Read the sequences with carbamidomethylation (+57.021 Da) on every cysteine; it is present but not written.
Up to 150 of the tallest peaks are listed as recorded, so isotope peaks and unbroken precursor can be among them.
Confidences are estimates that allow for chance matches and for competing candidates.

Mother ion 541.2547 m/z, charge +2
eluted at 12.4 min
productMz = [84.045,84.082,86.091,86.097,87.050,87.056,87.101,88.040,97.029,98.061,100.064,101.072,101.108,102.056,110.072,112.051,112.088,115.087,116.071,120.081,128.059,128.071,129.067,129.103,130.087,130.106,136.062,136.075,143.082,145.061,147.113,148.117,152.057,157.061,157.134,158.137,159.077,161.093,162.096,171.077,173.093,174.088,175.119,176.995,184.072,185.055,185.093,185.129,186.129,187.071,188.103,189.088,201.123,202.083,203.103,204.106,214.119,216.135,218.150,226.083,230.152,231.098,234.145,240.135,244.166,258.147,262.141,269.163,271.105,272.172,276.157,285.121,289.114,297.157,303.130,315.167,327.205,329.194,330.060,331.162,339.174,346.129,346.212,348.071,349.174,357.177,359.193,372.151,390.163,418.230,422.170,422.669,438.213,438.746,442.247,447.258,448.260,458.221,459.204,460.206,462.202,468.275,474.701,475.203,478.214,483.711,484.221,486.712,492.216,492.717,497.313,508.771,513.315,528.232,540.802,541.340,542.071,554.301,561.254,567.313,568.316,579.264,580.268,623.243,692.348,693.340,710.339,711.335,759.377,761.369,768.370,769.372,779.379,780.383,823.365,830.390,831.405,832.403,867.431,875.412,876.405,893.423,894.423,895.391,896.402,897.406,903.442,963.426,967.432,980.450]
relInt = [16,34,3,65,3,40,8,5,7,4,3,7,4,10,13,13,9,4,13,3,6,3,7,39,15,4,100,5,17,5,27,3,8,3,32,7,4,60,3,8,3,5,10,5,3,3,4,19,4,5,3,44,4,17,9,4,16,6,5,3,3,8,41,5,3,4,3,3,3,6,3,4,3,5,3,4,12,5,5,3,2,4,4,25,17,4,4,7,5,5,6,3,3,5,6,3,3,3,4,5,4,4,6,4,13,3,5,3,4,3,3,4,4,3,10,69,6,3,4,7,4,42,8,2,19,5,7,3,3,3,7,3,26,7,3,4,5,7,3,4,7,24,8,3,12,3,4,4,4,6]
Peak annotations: 147.113: y1+ +K; 234.145: y2+ +S; 349.174: y3+ +D; 478.214: y4+ +E; 579.264: y5+ +T; 692.348: y6+ +L; 779.379: y7+ +S; 893.423: y8+ +N; 980.450: y9+ +S; 189.088: b2+ +TS; 303.130: b3+ +N; 390.163: b4+ +S; 129.103: y1-H2O+; 130.087: y1-NH3+; 216.135: y2-H2O+; 331.162: y3-H2O+; 460.206: y4-H2O+; 561.254: y5-H2O+; 761.369: y7-H2O+; 875.412: y8-H2O+; 438.213: y8-H2O++; 963.426: y9-NH3+; 171.077: b2-H2O+; 285.121: b3-H2O+; 372.151: b4-H2O+; 161.093: a2+; 271.105: internal SNS-H2O; 289.114: internal SNS; 297.157: internal NSL-H2O; 315.167: internal NSL; 84.045: E-H2O immonium; 84.082: K-NH3 immonium; 86.097: L/I immonium; 87.056: N immonium; 88.040: D immonium; 101.108: K immonium; 102.056: E immonium; 87.101: L/I immonium isotope; 130.106: y1-H2O+ isotope; 148.117: y1+ isotope; 162.096: a2+ isotope; 580.268: y5+ isotope; 780.383: y7+ isotope; 894.423: y8+ isotope
Candidate peptides: {"TSNSLTEDSK": "99%"}
PTMs: none | Formula: C42H72N12O21 | Calculated monoisotopic mass: 1080.4935 Da | Precursor mass error: +1.2 ppm | Bond coverage: 9 of 9 | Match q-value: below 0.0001 | Neutral mass: 1080.495 Da | Order not fixed by the main ion series: none

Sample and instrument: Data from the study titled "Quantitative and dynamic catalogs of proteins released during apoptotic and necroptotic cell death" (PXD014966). The sample derives from Homo sapiens. Sample details: treatment: vehicle (DMSO); time: 7 h; method: label-free. The protein sample was treated with trypsin for digestion. The fragmentation method was HCD.